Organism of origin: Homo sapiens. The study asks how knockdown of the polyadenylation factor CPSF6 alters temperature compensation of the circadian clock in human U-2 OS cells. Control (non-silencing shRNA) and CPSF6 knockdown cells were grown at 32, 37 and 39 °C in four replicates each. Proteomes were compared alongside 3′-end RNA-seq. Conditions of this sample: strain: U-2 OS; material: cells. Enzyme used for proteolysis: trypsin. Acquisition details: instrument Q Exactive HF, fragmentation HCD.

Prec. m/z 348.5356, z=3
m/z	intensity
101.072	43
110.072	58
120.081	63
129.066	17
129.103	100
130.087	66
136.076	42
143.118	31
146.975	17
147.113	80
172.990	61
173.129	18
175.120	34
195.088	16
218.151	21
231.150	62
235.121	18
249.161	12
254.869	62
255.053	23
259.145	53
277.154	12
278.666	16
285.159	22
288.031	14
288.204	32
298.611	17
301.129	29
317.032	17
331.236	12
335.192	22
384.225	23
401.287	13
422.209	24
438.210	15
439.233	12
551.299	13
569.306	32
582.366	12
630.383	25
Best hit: LYHGLELAK
Estimated probability: 99%
Modified residues: none | Elemental formula: C49H78N12O13 | Calculated mass: 1042.5811 Da | Mass error: +3.7 ppm | Bonds covered: 5 of 8
What each peak is: Imm-H 110.072, y1-H2O 129.103, y1-NH3 130.087, Imm-Y 136.076, y1 147.113, y2 218.151, a2 249.161, b2-H2O 259.145, b2 277.154, y5-NH3^2+ 278.666, y3 331.236, y7^2+ 384.225, y6 630.383